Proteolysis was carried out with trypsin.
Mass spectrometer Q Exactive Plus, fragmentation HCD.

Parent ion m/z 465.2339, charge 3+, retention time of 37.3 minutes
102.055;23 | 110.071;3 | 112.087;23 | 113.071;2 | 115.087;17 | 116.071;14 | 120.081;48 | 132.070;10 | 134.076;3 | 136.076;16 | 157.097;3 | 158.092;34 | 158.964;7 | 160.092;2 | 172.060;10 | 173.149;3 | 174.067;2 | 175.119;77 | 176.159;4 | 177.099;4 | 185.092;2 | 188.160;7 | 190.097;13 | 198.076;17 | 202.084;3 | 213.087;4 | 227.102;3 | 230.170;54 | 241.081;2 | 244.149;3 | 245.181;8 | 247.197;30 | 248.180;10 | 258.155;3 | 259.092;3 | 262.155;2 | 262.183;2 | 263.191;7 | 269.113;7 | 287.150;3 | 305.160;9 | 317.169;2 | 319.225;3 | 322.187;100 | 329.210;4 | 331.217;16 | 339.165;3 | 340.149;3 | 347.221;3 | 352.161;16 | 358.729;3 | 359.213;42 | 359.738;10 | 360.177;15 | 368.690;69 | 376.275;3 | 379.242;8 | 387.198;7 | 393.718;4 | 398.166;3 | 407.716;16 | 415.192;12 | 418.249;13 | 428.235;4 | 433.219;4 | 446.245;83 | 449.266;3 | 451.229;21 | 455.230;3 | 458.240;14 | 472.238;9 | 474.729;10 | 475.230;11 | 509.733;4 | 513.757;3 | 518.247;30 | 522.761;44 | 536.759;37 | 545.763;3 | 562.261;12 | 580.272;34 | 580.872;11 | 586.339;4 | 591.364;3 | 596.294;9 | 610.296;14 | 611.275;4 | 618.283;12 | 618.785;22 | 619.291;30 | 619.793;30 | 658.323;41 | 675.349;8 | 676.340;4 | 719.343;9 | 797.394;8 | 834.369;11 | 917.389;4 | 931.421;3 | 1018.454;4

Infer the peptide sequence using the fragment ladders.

In neutral form, the 3+ precursor at m/z 465.2339 has a mass of 1392.680 Da.

y ions in order from the C-terminus, measured from water plus a proton (19.018):
y1 175.119: +156.101 = R
y2 322.187: +147.068 = F
y3 451.229: +129.042 = E
y4 580.272: +129.043 = E
MH+ exceeds the last y ion by 813.42, corresponding to an unresolved gap

b fragments, read from the N-terminus, starting with one proton (1.007):
b1 359.213: +358.206 = E with the terminal +229.16
b2 446.245: +87.032 = S
b4 658.323: +212.078 = a gap, perhaps D + P

Between the cleavages of b 658.323 and y 580.272, by the precursor mass: 156.10 = R

Reading, N- to C-terminus: [+229.1629]-ES<212.078>REEFR (unresolved stretches are given as masses).

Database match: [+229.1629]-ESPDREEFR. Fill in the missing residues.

212.078: PD, 212.080 by calculation
Whole peptide: calculated 1392.684 Da, measured 1392.680.

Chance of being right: 99%
Ions assigned:
ion	m/z
imm E	102.06
imm R-NH3	112.09
imm F	120.08
internal-SP-CO	157.10
y1-NH3+	158.09
y1+	175.12
internal-SP	185.09
internal-PD	213.09
intact tag	230.17
internal-EE-H2O	241.08
internal-EE	259.09
y2-NH3+	305.16
y2+	322.19
a1+	331.22
b1+	359.21
y5-NH3++	360.18
y5++	368.69
b5++	407.72
internal-REE	415.19
a2+	418.25
b2-H2O+	428.24
y3-H2O+	433.22
b2+	446.25
y3+	451.23
b6++	472.24
y7++	474.73
y7++ isotope	475.23
y8-NH3++	509.73
y8++	518.25
b7++	536.76
y4-H2O+	562.26
y4+	580.27
b8++	610.30
b4+	658.32
y5-NH3+	719.34
b5-NH3+	797.39
y6-NH3+	834.37
y7-NH3+	931.42
y8-NH3+	1018.45